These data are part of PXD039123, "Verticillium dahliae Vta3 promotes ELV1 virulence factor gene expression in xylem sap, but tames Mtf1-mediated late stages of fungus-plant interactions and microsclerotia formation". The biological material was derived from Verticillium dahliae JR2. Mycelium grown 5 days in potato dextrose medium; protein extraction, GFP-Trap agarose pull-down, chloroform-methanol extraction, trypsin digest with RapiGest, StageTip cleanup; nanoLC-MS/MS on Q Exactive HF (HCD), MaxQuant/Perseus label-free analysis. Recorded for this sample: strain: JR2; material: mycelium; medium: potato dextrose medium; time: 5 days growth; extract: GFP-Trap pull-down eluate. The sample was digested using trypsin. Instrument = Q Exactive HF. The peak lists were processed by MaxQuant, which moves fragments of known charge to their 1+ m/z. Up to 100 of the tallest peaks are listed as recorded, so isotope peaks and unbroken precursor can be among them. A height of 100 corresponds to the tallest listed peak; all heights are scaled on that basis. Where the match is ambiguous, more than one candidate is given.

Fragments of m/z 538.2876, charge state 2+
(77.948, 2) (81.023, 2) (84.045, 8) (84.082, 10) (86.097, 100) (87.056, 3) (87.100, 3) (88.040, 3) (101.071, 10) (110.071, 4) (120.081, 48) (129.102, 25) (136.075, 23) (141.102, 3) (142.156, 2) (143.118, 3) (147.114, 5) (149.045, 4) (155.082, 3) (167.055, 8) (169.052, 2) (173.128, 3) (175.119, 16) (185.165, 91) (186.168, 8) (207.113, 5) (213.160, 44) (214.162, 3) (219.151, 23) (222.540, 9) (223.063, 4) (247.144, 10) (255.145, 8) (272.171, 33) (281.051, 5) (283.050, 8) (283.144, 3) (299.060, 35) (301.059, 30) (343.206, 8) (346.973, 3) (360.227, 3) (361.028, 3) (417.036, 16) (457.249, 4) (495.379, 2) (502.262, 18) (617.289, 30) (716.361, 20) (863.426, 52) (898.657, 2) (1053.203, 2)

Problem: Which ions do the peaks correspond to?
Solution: y1 (175.12), y2 (272.17), y4 (502.26), y5 (617.29), y6 (716.36), y7 (863.43), b2 (213.16), b3 (360.23), y2-NH3 (255.15), a2 (185.17), int. FV-CO (219.15), int. FV (247.14), immonium E-H2O (84.05), immonium L/I (86.10), immonium D (88.04), immonium F (120.08), immonium L/I isotope (87.10), a2 isotope (186.17), b2 isotope (214.16)

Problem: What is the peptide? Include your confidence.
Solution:
1. VIFVDTEPR - 0.90